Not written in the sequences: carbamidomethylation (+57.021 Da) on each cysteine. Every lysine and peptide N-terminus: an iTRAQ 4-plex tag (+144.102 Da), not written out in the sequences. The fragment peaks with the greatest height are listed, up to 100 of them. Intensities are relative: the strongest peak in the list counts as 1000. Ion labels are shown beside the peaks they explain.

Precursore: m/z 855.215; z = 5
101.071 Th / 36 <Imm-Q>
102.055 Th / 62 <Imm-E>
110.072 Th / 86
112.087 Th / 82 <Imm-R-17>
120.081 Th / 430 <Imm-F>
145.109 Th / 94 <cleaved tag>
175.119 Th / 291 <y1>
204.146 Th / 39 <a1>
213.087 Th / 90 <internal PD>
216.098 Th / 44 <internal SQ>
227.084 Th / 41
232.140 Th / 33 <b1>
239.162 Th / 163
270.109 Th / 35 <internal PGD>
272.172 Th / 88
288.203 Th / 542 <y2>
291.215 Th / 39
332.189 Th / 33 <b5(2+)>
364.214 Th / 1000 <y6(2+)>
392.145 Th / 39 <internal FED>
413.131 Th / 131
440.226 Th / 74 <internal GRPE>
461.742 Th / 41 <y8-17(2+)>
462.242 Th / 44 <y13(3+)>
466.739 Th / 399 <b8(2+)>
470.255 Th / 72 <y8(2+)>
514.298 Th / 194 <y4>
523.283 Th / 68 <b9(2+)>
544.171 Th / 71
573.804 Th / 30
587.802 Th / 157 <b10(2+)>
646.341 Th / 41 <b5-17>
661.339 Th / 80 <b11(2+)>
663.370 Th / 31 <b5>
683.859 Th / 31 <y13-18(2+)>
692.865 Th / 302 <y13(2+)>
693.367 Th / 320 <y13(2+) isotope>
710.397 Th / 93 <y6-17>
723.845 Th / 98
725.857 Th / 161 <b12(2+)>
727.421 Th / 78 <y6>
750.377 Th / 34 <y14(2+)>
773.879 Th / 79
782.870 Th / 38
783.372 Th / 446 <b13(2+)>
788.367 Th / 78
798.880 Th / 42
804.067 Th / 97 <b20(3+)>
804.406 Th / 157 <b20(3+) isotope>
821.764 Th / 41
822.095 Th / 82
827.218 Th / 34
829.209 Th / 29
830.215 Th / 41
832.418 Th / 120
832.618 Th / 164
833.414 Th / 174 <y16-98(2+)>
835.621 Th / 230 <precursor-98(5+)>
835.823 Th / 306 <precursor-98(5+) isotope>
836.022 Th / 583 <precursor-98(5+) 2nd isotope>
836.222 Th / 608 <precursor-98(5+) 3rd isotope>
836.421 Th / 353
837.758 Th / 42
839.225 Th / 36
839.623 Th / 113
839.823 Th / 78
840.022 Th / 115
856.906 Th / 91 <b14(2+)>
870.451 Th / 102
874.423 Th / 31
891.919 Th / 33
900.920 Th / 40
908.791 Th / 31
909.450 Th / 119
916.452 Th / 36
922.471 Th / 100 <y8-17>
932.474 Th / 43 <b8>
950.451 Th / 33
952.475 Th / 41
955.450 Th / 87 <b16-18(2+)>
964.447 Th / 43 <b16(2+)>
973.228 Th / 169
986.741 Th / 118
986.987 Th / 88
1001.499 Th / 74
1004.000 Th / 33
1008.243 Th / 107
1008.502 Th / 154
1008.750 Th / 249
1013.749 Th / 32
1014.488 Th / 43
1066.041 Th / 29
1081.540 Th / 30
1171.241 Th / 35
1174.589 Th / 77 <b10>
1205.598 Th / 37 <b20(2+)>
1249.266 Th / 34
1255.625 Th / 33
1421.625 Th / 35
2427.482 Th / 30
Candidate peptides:
1. SGFARPGDLEFEDFSQVINRVPS(+79.97)DSSLGTPDGRPELR (85%)
2. SGFARPGDLEFEDFSQVINRVPSDSSLGT(+79.97)PDGRPELR (5%)
Same sequence; the site is what is uncertain.
Explained intensity: 67%
From protein: Cdc42-interacting protein 4 (Trip10, Q8CJ53)
Protein positions: 274-310
Species: Mus musculus
Measured neutral mass: 4271.039 Da
Stretches of unproven order: G2-R5, P6-D8, S15-Q16, V17-R20, V21-S23, S25-T29, P30-D31, G32-R33, P34-E35

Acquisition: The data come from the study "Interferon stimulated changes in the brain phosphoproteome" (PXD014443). The sample material stems from Mus musculus. Sample conditions: material: primary astrocytes; extract: singly phosphorylated peptides; fraction: 2. The enzyme used for digestion was trypsin. MS/MS acquired on Q Exactive.